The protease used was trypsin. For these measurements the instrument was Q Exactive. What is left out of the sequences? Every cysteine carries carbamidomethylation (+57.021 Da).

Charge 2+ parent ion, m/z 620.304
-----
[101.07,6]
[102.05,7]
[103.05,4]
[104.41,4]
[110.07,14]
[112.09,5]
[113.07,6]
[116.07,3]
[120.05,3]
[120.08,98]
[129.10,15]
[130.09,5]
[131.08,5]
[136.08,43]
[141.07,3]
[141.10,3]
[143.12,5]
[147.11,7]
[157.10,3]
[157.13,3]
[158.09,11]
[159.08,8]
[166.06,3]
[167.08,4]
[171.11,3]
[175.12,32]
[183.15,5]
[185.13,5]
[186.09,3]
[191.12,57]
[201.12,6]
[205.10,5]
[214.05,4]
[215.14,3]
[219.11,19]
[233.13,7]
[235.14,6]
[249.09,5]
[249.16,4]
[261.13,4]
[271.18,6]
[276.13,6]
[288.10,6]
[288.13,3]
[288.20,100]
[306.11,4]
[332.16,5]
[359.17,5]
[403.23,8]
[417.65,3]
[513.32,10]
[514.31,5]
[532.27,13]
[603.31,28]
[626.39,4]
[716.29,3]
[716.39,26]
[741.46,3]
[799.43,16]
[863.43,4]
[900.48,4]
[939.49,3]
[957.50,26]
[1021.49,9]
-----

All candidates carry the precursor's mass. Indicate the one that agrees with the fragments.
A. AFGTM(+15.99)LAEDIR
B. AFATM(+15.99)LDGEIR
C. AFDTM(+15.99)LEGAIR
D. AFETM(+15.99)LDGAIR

A, i.e. AFGTM(+15.99)LAEDIR. The matched b and y ions number 10 for A, 4 for B, 4 for C and 4 for D.

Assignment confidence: 99%
Peak identities: y1 (175.12) | y2 (288.20) | y3 (403.23) | y4 (532.27) | y5 (603.31) | y6 (716.39) | y7 (863.43) | y9 (1021.49) | b2 (219.11) | b3 (276.13) | y1-NH3 (158.09) | y2-NH3 (271.18) | y7-CH4SO (799.43) | y8-CH4SO (900.48) | y9-CH4SO (957.50) | b4-H2O (359.17) | a2 (191.12) | internal GT-CO (131.08) | internal GT-H2O (141.07) | internal LA-CO (157.13) | internal GT (159.08) | internal LA (185.13) | internal FG (205.10) | internal M(+15.99)L-CO (233.13) | internal TM(+15.99) (249.09) | internal M(+15.99)L (261.13) | internal GTM(+15.99)-H2O (288.10) | internal GTM(+15.99) (306.11) | internal M(+15.99)LA (332.16) | Imm-E (102.05) | Imm-R-NH3 (112.09) | Imm-F (120.08)